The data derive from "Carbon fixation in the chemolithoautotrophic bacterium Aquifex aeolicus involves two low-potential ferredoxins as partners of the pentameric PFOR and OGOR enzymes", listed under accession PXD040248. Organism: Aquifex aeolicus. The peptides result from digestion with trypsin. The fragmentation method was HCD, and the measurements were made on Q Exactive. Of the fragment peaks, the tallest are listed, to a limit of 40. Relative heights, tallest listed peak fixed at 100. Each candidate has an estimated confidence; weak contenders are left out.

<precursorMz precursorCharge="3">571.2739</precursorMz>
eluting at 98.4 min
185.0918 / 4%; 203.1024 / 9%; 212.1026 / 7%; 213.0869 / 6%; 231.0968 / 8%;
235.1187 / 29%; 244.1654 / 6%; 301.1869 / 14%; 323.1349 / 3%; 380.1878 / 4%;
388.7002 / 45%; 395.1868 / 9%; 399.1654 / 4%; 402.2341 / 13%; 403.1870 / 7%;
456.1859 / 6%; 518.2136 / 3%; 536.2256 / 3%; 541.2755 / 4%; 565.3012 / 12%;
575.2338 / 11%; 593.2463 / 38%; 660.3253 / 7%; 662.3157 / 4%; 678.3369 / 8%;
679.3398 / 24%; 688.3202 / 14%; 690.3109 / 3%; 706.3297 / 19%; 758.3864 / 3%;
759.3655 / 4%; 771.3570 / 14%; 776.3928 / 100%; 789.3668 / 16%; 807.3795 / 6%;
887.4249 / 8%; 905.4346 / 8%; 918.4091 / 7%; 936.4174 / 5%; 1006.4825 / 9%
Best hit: HPWDGITEPNYTGPK
P(correct): 0.99
Alternative assignments: none
Chemical formula: C78H110N20O24
Calculated monoisotopic mass: 1710.8002 Da
Precursor mass error: -0.2 ppm
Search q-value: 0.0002
Protein's organism: Aquifex aeolicus
Specificity: one end was not made by the enzyme
Assignments: 203.10 = int(TE-CO), 212.10 = int(PN), 213.09 = int(TE-H2O), 231.10 = int(TE), 235.12 = b_2, 244.17 = y_2, 301.19 = y_3, 380.19 = y_7-NH3 2+, 388.70 = y_7 2+, 395.19 = b_7-H2O 2+, 399.17 = int(PWD), 402.23 = y_4, 403.19 = b_3-H2O, 456.19 = int(PWDG), 518.21 = b_4-H2O, 536.23 = b_4, 565.30 = y_5, 575.23 = b_5-H2O, 593.25 = b_5, 662.32 = y_6-NH3, 678.34 = a_6, 679.34 = y_6, 688.32 = b_6-H2O, 706.33 = b_6, 758.39 = y_7-H2O, 759.37 = y_7-NH3, 776.39 = y_7, 789.37 = b_7-H2O, 807.38 = b_7, 887.42 = y_8-H2O, 905.43 = y_8, 918.41 = b_8-H2O, 936.42 = b_8, 1006.48 = y_9